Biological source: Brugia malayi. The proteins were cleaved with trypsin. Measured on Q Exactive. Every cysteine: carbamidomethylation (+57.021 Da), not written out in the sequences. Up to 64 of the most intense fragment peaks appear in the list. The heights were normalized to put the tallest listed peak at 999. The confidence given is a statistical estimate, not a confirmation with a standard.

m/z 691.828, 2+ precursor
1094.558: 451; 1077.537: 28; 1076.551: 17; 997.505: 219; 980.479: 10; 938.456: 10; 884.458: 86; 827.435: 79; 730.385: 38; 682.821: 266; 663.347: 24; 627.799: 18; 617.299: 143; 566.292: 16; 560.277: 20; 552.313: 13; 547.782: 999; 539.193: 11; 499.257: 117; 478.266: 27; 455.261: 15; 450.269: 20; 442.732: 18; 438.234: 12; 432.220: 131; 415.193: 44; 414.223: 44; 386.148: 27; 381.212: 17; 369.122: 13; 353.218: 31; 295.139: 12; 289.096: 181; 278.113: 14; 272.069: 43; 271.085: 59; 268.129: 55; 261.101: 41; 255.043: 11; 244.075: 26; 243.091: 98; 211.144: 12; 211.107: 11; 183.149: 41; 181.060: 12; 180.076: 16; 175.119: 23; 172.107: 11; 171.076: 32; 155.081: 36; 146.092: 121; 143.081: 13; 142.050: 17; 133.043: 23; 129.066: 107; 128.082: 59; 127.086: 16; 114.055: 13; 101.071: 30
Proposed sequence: QCPP(ox)GPIGQP(ox)GSR (0.75)
Ions assigned:
m/z 175.119: y1
m/z 432.220: y4
m/z 560.277: y5
m/z 617.299: y6
m/z 730.385: y7
m/z 827.435: y8
m/z 414.223: y8++
m/z 884.458: y9
m/z 442.732: y9++
m/z 997.505: y10
m/z 499.257: y10++
m/z 1094.558: y11
m/z 547.782: y11++
m/z 627.799: y12++
m/z 289.096: b2
m/z 386.148: b3
m/z 415.193: y4-NH3
m/z 980.479: y10-NH3
m/z 1076.551: y11-H2O
m/z 1077.537: y11-NH3
m/z 271.085: b2-H2O
m/z 272.069: b2-NH3
m/z 369.122: b3-NH3
m/z 539.193: b5-NH3
m/z 101.071: a1
m/z 261.101: a2
m/z 682.821: precursor-H2O++
m/z 127.086: internal GP-CO
m/z 143.081: internal P(ox)G-CO
m/z 155.081: internal GP
m/z 171.076: internal P(ox)G
m/z 183.149: internal PI-CO
m/z 211.107: internal PP(ox)
m/z 211.144: internal PI
m/z 268.129: internal PP(ox)G
m/z 381.212: internal P(ox)GPI
m/z 438.234: internal P(ox)GPIG
m/z 478.266: internal PP(ox)GPI
m/z 566.292: internal P(ox)GPIGQ
m/z 133.043: imm(C(cam))